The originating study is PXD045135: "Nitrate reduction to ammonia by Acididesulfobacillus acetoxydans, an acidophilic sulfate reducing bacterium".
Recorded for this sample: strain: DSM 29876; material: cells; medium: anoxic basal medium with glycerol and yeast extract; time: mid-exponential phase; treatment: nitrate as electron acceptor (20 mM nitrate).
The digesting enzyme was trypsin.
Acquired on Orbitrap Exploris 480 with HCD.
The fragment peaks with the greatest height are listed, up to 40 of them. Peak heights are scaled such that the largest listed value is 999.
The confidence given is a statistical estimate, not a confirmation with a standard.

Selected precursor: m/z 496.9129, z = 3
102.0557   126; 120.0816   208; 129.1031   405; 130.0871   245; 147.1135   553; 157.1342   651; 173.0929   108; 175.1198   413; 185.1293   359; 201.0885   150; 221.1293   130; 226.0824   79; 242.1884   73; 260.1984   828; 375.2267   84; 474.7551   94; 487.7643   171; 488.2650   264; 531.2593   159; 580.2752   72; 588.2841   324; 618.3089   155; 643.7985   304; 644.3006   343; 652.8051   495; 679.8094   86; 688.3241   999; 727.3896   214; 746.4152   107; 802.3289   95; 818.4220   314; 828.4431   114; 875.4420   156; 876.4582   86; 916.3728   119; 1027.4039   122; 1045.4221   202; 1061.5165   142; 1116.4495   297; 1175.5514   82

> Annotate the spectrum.
147.1135 is y(1), 260.1984 is y(2), 375.2267 is y(3), 618.3089 is y(5), 746.4152 is y(6), 1061.5165 is y(9), 531.2593 is y(9)(2+), 1175.5514 is y(10), 588.2841 is y(10)(2+), 652.8051 is y(11)(2+), 688.3241 is y(12)(2+), 185.1293 is b(2), 129.1031 is y(1)-H2O, 130.0871 is y(1)-NH3, 242.1884 is y(2)-H2O, 643.7985 is y(11)-H2O(2+), 679.8094 is y(12)-NH3(2+), 157.1342 is a(2), 173.0929 is internal AE-CO, 201.0885 is internal AE, 102.0557 is imm(E), 644.3006 is y(11)-H2O(2+) isotope

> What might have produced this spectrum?
LAENGEEKNEDIK (confidence 99%)

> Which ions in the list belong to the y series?
y1, y2, y3, y5, y6, y9, y10, y11 and y12.

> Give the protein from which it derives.
Endonuclease, Uma2 (Restriction endonuclease fold) (DEACI_0121, A0A8S0Y1I0), residues 72 to 84.